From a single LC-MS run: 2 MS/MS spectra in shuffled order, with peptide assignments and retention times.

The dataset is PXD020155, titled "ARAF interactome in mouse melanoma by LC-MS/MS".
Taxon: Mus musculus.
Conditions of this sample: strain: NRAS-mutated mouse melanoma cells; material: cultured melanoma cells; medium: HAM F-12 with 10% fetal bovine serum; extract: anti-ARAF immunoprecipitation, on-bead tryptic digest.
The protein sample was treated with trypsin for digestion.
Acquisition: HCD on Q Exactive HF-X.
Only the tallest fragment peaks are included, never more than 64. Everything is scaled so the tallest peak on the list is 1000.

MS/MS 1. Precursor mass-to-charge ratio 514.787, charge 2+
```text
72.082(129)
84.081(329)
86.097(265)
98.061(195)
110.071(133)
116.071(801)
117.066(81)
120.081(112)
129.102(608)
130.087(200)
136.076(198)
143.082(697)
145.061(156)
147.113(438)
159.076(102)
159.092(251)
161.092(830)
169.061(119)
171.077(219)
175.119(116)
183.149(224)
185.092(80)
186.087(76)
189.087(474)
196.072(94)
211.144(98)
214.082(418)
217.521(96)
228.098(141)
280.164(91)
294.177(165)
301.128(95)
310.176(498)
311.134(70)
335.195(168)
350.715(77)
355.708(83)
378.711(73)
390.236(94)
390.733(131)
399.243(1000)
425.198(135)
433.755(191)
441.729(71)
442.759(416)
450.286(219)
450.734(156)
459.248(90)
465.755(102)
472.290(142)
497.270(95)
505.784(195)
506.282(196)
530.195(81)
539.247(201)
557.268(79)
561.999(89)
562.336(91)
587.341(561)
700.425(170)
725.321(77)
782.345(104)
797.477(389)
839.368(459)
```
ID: GSSPLHRFK (confidence 99%)
Fragment matches:
```text
72.082(129) "unknown"
84.081(329) "immonium K-NH3"
86.097(265) "immonium L/I"
98.061(195) "unknown"
110.071(133) "immonium H"
116.071(801) "unknown"
117.066(81) "a2"
120.081(112) "immonium F"
129.102(608) "y1-H2O"
130.087(200) "y1-NH3"
136.076(198) "unknown"
143.082(697) "unknown"
145.061(156) "b2"
147.113(438) "y1"
159.076(102) "unknown"
159.092(251) "unknown"
161.092(830) "unknown"
169.061(119) "unknown"
171.077(219) "unknown"
175.119(116) "unknown"
183.149(224) "unknown"
185.092(80) "unknown"
186.087(76) "unknown"
189.087(474) "unknown"
196.072(94) "unknown"
211.144(98) "unknown"
214.082(418) "b3-H2O"
217.521(96) "unknown"
228.098(141) "unknown"
280.164(91) "unknown"
294.177(165) "y2"
301.128(95) "unknown"
310.176(498) "unknown"
311.134(70) "b4-H2O"
335.195(168) "unknown"
350.715(77) "y5 2+"
355.708(83) "unknown"
378.711(73) "unknown"
390.236(94) "unknown"
390.733(131) "y6-NH3 2+"
399.243(1000) "y6 2+"
425.198(135) "unknown"
433.755(191) "y7-H2O 2+"
441.729(71) "b8 2+"
442.759(416) "y7 2+"
450.286(219) "y3"
450.734(156) "unknown"
459.248(90) "unknown"
465.755(102) "unknown"
472.290(142) "unknown"
497.270(95) "unknown"
505.784(195) "precursor-H2O 2+"
506.282(196) "precursor-H2O 2+ 13C"
530.195(81) "unknown"
539.247(201) "unknown"
557.268(79) "unknown"
561.999(89) "unknown"
562.336(91) "unknown"
587.341(561) "y4"
700.425(170) "y5"
725.321(77) "unknown"
782.345(104) "unknown"
797.477(389) "y6"
839.368(459) "unknown"
```
Recorded at 31.5 min

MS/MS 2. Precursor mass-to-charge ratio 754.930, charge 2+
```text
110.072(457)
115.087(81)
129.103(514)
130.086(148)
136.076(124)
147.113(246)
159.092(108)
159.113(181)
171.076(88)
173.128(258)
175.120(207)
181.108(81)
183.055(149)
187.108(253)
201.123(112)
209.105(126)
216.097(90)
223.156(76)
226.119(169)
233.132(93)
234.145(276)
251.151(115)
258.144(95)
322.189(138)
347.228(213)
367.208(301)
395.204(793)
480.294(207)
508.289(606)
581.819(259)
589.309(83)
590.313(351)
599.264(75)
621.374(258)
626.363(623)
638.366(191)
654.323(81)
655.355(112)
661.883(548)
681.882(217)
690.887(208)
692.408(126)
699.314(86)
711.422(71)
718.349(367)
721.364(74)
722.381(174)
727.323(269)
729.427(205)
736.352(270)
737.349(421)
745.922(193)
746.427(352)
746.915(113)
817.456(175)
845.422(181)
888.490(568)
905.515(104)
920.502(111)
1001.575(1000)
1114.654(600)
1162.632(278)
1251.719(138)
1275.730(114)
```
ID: SVAHLLAARQDLSK (confidence 99%)
Fragment matches:
```text
110.072(457) "immonium H"
115.087(81) "unknown"
129.103(514) "y1-H2O"
130.086(148) "y1-NH3"
136.076(124) "unknown"
147.113(246) "y1"
159.092(108) "unknown"
159.113(181) "a2"
171.076(88) "unknown"
173.128(258) "int LS-CO"
175.120(207) "unknown"
181.108(81) "int AH-CO"
183.055(149) "unknown"
187.108(253) "b2"
201.123(112) "int LS"
209.105(126) "int AH"
216.097(90) "unknown"
223.156(76) "int HL-CO"
226.119(169) "unknown"
233.132(93) "unknown"
234.145(276) "y2"
251.151(115) "int HL"
258.144(95) "b3"
322.189(138) "int AHL"
347.228(213) "y3"
367.208(301) "a4"
395.204(793) "b4"
480.294(207) "a5"
508.289(606) "b5"
581.819(259) "b11 2+"
589.309(83) "unknown"
590.313(351) "y5"
599.264(75) "unknown"
621.374(258) "b6"
626.363(623) "y11 2+"
638.366(191) "b12 2+"
654.323(81) "unknown"
655.355(112) "unknown"
661.883(548) "y12 2+"
681.882(217) "b13 2+"
690.887(208) "unknown"
692.408(126) "b7"
699.314(86) "unknown"
711.422(71) "y13 2+"
718.349(367) "unknown"
721.364(74) "unknown"
722.381(174) "unknown"
727.323(269) "unknown"
729.427(205) "unknown"
736.352(270) "unknown"
737.349(421) "unknown"
745.922(193) "precursor-H2O 2+"
746.427(352) "y6"
746.915(113) "unknown"
817.456(175) "y7"
845.422(181) "unknown"
888.490(568) "y8"
905.515(104) "unknown"
920.502(111) "unknown"
1001.575(1000) "y9"
1114.654(600) "y10"
1162.632(278) "b11"
1251.719(138) "y11"
1275.730(114) "b12"
```
Recorded at 46.1 min